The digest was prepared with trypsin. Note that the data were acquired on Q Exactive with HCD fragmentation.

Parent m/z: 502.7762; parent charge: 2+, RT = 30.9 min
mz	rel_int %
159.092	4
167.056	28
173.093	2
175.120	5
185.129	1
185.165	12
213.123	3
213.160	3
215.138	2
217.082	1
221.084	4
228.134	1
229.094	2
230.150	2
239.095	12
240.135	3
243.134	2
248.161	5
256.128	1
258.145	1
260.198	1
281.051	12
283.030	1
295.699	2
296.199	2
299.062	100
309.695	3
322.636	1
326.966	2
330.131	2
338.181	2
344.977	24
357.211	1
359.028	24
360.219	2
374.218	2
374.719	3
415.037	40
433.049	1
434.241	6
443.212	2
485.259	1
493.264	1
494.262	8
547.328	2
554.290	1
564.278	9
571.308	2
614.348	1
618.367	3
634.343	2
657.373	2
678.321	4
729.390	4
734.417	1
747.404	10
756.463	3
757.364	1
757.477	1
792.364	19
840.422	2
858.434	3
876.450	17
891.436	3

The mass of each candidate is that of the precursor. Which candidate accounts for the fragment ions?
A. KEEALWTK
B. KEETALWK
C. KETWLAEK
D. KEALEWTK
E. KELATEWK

Candidate A.

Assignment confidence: high
Assignments: 248.161 -> y2, 434.241 -> y3, 547.328 -> y4, 618.367 -> y5, 747.404 -> y6, 876.450 -> y7, 258.145 -> b2, 571.308 -> b5, 858.434 -> b7, 729.390 -> y6-H2O, 240.135 -> b2-H2O, 554.290 -> b5-NH3, 840.422 -> b7-H2O, 230.150 -> a2, 494.262 -> p-NH3 2+, 159.092 -> imm W
Likely also present: LVNNPEYR/2 at m/z 502.76, with 175.120 -> y1, 213.160 -> b2, 338.181 -> y2, 564.278 -> y4, 678.321 -> y5, 792.364 -> y6, 891.436 -> y7